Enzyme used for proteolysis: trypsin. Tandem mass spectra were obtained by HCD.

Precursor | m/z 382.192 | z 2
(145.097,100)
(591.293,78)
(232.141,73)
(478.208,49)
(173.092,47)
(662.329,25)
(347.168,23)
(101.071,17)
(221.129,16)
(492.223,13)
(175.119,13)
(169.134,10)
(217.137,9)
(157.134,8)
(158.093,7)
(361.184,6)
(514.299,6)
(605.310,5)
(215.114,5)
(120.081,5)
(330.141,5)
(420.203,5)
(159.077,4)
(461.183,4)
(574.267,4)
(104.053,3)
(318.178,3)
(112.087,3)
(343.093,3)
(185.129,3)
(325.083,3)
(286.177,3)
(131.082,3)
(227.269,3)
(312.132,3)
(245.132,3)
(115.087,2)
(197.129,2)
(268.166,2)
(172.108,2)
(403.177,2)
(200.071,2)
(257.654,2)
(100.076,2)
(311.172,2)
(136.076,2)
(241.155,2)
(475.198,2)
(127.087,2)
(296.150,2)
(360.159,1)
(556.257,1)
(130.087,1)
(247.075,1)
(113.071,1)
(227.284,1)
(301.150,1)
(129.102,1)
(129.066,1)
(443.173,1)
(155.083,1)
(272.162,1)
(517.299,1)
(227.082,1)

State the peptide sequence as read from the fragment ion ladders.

For precursor m/z 382.192 and charge 2+: neutral mass 762.369 Da.

Stepping through the y ions from the C-terminus, beginning from water plus a proton (19.018):
y1 175.119: +156.101 = R
y2 232.141: +57.022 = G
y3 347.168: +115.027 = D
y4 478.208: +131.040 = M
y5 591.293: +113.085 = L/I
y6 662.329: +71.036 = A
The gap from the last y ion to the whole peptide (MH+) is 101.05, which corresponds to T

b series, read from the N-terminus, beginning at a proton (1.007):
b2 173.092: +172.085 = a gap consistent with A + T
b3 286.177: +113.085 = L/I

The peptide comes out as TALMDGR, calculated mass 762.369 Da. The masses do not tell L from I, so that choice is not read from the ladders.

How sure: 99%
Ions assigned:
* 145.097 = a(2)
* 591.293 = y(5)
* 232.141 = y(2)
* 478.208 = y(4)
* 173.092 = b(2)
* 662.329 = y(6)
* 347.168 = y(3)
* 175.119 = y(1)
* 217.137 = internal-LM-CO
* 157.134 = internal-AL-CO
* 158.093 = y(1)-NH3
* 215.114 = y(2)-NH3
* 330.141 = y(3)-NH3
* 461.183 = y(4)-NH3
* 574.267 = y(5)-NH3
* 104.053 = immonium M
* 112.087 = immonium R-NH3
* 185.129 = internal-AL
* 286.177 = b(3)
* 245.132 = internal-LM
* 268.166 = b(3)-H2O
* 296.150 = y(5)++
* 360.159 = internal-LMD
* 247.075 = internal-MD
* 155.083 = b(2)-H2O